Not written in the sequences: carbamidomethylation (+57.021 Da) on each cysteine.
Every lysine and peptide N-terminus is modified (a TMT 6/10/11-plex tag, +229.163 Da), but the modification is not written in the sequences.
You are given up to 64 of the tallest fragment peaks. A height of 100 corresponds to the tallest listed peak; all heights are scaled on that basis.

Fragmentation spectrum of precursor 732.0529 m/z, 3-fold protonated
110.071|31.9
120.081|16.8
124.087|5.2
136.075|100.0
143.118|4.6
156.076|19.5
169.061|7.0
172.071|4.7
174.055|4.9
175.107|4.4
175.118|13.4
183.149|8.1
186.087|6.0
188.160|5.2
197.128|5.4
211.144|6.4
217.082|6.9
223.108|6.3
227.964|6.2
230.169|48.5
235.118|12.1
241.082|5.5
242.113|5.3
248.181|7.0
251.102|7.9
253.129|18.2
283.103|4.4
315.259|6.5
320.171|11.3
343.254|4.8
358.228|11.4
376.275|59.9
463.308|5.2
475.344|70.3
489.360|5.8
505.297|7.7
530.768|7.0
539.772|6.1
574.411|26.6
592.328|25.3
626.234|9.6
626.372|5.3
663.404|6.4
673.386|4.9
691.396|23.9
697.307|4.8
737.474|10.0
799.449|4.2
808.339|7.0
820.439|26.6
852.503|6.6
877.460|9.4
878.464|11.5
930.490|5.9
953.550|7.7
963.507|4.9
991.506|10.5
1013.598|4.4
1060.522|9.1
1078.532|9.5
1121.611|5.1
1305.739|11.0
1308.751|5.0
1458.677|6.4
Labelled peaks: 376.28 y1; 475.34 y2; 574.41 y3; 737.47 y4; 852.50 y5; 953.55 y6; 358.23 b1; 505.30 b2; 592.33 b3; 691.40 b4; 820.44 b5; 877.46 b6; 991.51 b7; 1078.53 b8; 673.39 b4-18; 1060.52 b8-18; 663.40 a4; 963.51 a7; 172.07 internal GN; 217.08 internal TD; 223.11 internal SY-28; 251.10 internal SY; 120.08 Imm-F; 136.08 Imm-Y; 230.17 cleaved tag
Top hit: QFSVEGNSYTDYVVK 0.99
Calculated mass: 2193.1359 Da | Matched intensity: 63% | Bond coverage: 14 of 14 | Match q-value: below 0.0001 | Residues whose order the peaks leave open: none

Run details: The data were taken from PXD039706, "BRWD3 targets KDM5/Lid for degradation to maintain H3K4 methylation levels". Source species: Drosophila melanogaster. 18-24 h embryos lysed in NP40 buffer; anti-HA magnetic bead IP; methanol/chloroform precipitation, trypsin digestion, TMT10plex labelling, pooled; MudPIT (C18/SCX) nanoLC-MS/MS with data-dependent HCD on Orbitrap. Experimental condition: material: embryos; time: 18-24 h after egg laying; extract: anti-HA immunoprecipitation; mixed conditions: BRWD3-HA IP and Oregon-R control IP, 3 replicates each. Enzymatic digestion was performed using trypsin. The instrument in this experiment was Orbitrap Fusion; ions were fragmented by HCD.